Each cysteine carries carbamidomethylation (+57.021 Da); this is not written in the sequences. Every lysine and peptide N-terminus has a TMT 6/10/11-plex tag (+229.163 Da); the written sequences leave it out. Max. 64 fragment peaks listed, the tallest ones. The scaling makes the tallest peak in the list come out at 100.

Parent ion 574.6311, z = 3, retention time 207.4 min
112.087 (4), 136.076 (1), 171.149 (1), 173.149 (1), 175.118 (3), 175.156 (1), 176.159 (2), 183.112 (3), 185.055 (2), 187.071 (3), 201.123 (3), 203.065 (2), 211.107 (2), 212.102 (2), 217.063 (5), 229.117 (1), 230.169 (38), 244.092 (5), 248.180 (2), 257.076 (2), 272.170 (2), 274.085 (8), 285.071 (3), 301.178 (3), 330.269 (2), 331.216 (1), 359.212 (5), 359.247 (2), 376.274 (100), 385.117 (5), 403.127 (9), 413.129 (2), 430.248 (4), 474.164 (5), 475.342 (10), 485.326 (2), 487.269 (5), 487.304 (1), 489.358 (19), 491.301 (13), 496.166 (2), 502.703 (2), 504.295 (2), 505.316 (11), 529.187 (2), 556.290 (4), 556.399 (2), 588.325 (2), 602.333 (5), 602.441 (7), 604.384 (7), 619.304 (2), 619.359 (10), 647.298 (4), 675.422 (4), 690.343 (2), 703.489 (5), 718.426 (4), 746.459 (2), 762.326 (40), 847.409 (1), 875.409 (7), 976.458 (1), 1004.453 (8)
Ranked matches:
1) EAGCDLEVQDK (99%)
PTMs: only the fixed ones; Calculated monoisotopic mass: 1720.8707 Da; Protein's organism: Chlamydomonas reinhardtii; Observed mass: 1720.871 Da; Order not fixed by the main ion series: none
Ions assigned: 376.27: y1+ | 491.30: y2+ | 619.36: y3+ | 718.43: y4+ | 359.21: b1+ | 430.25: b2+ | 487.27: b3+ | 647.30: b4+ | 762.33: b5+ | 875.41: b6+ | 1004.45: b7+ | 359.25: y1-NH3+ | 602.33: y3-NH3+ | 301.18: y3-H2O++ | 331.22: a1+ | 619.30: a4+ | 847.41: a6+ | 976.46: a7+ | 201.12: int. DL-CO | 229.12: int. DL | 244.09: int. QD | 230.17: intact tag

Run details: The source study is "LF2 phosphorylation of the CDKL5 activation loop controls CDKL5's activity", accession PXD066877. The biological source of the sample is Chlamydomonas reinhardtii. Conditions of this sample: method: TMT 6-plex, Q Exactive Plus. Protease for the digest: trypsin. The experiment used HCD for fragmentation.